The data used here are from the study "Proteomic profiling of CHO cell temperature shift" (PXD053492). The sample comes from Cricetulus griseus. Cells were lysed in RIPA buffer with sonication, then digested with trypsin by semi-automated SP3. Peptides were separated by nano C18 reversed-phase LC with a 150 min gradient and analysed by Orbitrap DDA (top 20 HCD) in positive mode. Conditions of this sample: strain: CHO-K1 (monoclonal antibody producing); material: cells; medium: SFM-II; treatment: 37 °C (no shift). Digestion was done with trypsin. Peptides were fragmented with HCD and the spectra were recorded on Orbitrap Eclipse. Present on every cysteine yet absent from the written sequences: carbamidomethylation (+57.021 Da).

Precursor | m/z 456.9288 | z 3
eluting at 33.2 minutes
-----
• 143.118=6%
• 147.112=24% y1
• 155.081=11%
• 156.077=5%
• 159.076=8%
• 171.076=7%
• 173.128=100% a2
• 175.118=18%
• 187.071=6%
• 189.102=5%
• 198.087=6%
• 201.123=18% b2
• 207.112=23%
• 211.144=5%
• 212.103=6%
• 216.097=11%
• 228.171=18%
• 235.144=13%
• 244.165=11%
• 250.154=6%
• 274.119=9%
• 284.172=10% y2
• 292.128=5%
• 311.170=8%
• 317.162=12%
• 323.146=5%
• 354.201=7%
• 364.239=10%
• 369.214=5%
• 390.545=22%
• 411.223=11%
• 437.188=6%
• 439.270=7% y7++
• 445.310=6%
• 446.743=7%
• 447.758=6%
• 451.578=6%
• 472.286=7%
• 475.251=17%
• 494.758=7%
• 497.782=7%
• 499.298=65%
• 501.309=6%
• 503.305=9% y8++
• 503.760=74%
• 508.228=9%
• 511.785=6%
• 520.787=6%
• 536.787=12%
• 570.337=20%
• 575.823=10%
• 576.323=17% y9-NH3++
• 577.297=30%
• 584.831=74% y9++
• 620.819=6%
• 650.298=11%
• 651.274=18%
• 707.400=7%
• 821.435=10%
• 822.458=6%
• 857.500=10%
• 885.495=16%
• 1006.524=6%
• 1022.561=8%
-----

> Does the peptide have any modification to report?
No.

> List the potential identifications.
TVYQVRPQLHK
Estimated confidence: high, 98%

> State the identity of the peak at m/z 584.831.
You are looking at y9++ at m/z 584.831, which corresponds to the last 9 residues (YQVRPQLHK), charge 2+.

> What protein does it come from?
E3 ubiquitin/ISG15 ligase TRIM25 (I79_003959, G3H1D2), residues 602 to 612 (shared; other genes: 1).

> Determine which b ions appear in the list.
b2.